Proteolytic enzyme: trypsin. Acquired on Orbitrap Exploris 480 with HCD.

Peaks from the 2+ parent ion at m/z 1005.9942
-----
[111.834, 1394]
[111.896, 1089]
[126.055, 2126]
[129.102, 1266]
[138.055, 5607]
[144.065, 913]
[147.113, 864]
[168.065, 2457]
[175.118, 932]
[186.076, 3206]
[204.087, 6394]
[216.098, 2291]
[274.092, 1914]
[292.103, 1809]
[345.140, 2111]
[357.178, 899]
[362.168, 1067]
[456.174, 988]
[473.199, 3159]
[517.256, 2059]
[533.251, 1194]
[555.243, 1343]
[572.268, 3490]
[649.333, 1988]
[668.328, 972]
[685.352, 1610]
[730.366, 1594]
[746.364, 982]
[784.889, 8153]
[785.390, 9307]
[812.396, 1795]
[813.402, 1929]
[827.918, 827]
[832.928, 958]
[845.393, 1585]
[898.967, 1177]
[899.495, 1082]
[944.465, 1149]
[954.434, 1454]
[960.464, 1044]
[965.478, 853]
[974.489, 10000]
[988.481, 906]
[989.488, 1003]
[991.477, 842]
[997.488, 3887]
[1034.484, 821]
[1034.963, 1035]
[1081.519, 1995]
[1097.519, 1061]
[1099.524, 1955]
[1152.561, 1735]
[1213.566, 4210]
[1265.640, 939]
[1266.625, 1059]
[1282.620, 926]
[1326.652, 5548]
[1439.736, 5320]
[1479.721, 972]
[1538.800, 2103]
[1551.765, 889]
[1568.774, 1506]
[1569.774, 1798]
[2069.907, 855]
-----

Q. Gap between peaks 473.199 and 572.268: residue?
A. The spacing comes out at 99.069. That corresponds to valine (V), residue mass 99.068.

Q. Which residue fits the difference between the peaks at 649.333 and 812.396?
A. With a residue mass of 163.063, tyrosine (Y) matches the gap of 163.063.

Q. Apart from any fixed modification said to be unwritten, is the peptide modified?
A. Negative.

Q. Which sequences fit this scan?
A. TNEQVILNTWYGGEMKK
Match probability: 0.90

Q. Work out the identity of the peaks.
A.
mz,ion
1326.652,y11
1439.736,y12
1213.566,y10
997.488,p-17^2+
572.268,b5
473.199,b4
216.098,b2
345.140,b3
1538.800,y13
1081.519,y9-18
649.333,y6
1099.524,y9
812.396,y7
685.352,b6
555.243,b5-17
129.102,y1-18
456.174,b4-17
668.328,b6-17
357.178,int(EQV)
147.113,y1

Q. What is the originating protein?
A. Phosphoenolpyruvate carboxykinase (ATP) (pckA, A0A6N2V4I3, Bacteroides intestinalis), residues 191 to 207.

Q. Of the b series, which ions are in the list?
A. b2, b3, b4, b5 and b6.

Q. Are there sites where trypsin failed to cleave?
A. Yes, 1; the enzyme did not cut after K16.